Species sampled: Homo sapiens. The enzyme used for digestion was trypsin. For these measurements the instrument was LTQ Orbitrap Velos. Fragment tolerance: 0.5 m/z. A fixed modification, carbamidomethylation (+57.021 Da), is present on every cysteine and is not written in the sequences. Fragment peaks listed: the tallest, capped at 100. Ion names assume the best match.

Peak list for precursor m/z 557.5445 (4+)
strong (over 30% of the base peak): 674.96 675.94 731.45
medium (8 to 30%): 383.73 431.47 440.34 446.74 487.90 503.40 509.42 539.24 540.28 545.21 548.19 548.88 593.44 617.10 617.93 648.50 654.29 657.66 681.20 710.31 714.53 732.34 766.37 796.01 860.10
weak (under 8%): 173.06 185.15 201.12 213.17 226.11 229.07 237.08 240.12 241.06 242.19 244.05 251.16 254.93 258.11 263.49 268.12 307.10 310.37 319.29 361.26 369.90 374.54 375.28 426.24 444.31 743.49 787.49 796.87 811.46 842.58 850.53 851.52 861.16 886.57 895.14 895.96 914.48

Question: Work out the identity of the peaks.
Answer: {"y7++": 446.74, "y8++": 503.40, "y11++": 674.96, "y12++": 731.45, "y13++": 796.01, "y14++": 860.10, "y16+++": 654.29, "b2": 268.12, "b4": 509.42, "b5++": 319.29, "b6": 766.37, "b6++": 383.73, "b7++": 440.34, "y4-NH3": 548.19}

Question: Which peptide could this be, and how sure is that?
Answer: TR[+10.0083]LQQELDDLLVDLDHQR[+10.0083], high, 99%

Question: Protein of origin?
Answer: Myosin-9 (MYH9, P35579), residues 1416 to 1433.

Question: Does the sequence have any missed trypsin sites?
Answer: It has none.

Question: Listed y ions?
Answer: y7, y8, y11, y12, y13, y14 and y16.